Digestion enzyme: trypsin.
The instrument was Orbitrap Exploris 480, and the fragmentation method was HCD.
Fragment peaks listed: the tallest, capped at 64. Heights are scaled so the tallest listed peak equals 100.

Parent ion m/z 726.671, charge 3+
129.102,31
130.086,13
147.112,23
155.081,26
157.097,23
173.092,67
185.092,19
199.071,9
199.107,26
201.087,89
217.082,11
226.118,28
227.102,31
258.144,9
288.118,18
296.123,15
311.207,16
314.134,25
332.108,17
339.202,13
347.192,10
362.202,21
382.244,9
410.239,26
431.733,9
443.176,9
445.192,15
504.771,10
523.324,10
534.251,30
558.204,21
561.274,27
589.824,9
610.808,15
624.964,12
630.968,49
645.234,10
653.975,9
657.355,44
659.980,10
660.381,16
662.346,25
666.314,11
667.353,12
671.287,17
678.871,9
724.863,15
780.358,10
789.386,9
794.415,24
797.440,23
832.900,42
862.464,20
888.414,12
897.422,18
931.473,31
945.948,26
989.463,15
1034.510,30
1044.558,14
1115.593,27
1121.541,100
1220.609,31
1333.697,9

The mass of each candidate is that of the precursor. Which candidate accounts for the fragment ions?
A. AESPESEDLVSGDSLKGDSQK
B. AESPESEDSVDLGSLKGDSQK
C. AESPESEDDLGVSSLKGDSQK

Result: A, AESPESEDLVSGDSLKGDSQK. Matched b and y ions by option: 21 for A, 16 for B and 16 for C.

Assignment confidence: 99%
Assigned peaks: y1+ at 147.112, y3+ at 362.202, y5+ at 534.251, y6+ at 662.346, y8+ at 862.464, y8++ at 431.733, y10+ at 1034.510, y11+ at 1121.541, y11++ at 561.274, y12+ at 1220.609, y12++ at 610.808, y13+ at 1333.697, y13++ at 667.353, y14++ at 724.863, y15++ at 789.386, y16++ at 832.900, y17++ at 897.422, y18++ at 945.948, y18+++ at 630.968, y19++ at 989.463, y19+++ at 659.980, b2+ at 201.087, b3+ at 288.118, y1-H2O+ at 129.102, y1-NH3+ at 130.086, y2-NH3+ at 258.144, y17-H2O++ at 888.414, a2+ at 173.092, int(SP-CO) at 157.097, int(SP) at 185.092, int(ES-H2O) at 199.071, int(PE-CO) at 199.107, int(ES) at 217.082, int(PE) at 227.102, int(ESP-H2O) at 296.123, int(ESP) at 314.134, int(SED) at 332.108, int(ESPE) at 443.176, int(SEDL) at 445.192, int(PESED) at 558.204, int(PESEDL) at 671.287